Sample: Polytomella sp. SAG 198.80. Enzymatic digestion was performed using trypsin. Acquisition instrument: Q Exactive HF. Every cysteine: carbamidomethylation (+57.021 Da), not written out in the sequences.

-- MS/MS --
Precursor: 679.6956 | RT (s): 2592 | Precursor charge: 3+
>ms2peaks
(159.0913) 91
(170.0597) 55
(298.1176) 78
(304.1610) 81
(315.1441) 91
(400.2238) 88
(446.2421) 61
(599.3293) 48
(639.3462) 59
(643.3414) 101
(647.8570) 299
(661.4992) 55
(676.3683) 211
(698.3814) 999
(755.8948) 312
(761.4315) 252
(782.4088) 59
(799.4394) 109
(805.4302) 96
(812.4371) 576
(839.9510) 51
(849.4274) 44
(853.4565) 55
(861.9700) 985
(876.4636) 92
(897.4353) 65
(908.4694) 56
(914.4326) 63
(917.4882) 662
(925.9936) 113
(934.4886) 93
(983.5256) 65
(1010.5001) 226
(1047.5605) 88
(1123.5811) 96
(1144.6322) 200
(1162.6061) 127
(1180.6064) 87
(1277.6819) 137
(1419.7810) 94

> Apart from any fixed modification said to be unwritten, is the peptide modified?
None.

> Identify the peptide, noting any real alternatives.
WQVLDTPGILDRPLEER [high]

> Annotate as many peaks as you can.
  304.1610 y2
  643.3414 y5
  799.4394 y6
  400.2238 y6^2+
  599.3293 y10^2+
  647.8570 y11^2+
  698.3814 y12^2+
  755.8948 y13^2+
  812.4371 y14^2+
  861.9700 y15^2+
  925.9936 y16^2+
  315.1441 b2
  897.4353 b8
  782.4088 y6-NH3
  1277.6819 y11-NH3
  639.3462 y11-NH3^2+
  853.4565 y15-NH3^2+
  917.4882 y16-NH3^2+
  298.1176 b2-NH3
  159.0913 immonium W

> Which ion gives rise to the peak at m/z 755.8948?
m/z 755.8948, ion y13^2+, the last 13 residues (DTPGILDRPLEER), charge 2+.